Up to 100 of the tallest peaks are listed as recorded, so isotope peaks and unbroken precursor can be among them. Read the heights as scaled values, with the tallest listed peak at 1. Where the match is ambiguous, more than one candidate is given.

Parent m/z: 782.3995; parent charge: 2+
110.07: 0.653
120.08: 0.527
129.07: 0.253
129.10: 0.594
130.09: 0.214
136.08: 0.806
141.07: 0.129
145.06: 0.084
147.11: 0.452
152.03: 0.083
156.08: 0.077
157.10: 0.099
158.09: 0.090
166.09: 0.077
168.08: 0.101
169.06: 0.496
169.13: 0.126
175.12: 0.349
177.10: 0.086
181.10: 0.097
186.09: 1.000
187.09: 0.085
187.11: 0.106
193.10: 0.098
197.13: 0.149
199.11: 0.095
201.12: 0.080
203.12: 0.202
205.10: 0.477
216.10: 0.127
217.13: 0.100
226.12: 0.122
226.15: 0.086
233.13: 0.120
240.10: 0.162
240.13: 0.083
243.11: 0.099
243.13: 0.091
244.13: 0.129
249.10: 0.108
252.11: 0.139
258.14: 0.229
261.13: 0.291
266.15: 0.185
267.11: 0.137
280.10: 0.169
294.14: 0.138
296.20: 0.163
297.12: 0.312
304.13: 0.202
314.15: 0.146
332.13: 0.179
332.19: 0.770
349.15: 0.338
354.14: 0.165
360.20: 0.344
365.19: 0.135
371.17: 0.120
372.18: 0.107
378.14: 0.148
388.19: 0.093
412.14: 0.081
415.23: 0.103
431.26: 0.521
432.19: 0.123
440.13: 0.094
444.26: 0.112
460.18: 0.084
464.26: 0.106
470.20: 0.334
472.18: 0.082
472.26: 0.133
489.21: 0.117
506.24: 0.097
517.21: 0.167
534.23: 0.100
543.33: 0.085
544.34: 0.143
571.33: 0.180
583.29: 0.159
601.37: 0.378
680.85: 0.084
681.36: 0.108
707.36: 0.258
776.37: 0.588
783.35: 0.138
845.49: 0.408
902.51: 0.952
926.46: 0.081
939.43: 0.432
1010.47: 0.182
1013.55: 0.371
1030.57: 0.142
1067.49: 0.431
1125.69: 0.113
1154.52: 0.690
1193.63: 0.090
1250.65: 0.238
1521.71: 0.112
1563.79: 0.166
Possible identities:
1. GQQGYQGPFGLVGQK [0.99]
Chemical formula: C70H106N20O21; Theoretical neutral mass: 1562.7841 Da; Error: +0.2 ppm; Share of listed intensity explained: 50%; Backbone bonds with an ion: 11 of 14; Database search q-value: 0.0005; Precursor neutral mass: 1562.784 Da; Stretches of unproven order: G1-Q2, P8-F9, G13-Q14
Ion assignments:
b2	186.09
y9	902.51
immonium Y	136.08
y3	332.19
y1-H2O	129.10
immonium F	120.08
y4	431.26
b2-NH3	169.06
internal FG	205.10
y1	147.11
y8	845.49
y6	601.37
y10-NH3	1013.55
internal QGY	349.15
b3-NH3	297.12
y12	1250.65
y2-NH3	258.14
y1-NH3	130.09
internal PFGLVG	571.33
b5-NH3	517.21
prec	1563.79
b4-NH3	354.14
b3	314.15
y5	544.34
y10	1030.57
b4	371.17
internal PFGL	415.23
b2-H2O	168.08
b5	534.23
internal VG	157.10
a5	506.24
y11	1193.63
a2	158.09
internal FG-CO	177.10
b2 iso1	187.09

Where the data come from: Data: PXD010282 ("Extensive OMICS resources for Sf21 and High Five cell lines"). The study's record names Spodoptera frugiperda and Trichoplusia ni. For digestion, trypsin was used. Fragment peaks have been charge-reduced to 1+ wherever their charge could be determined.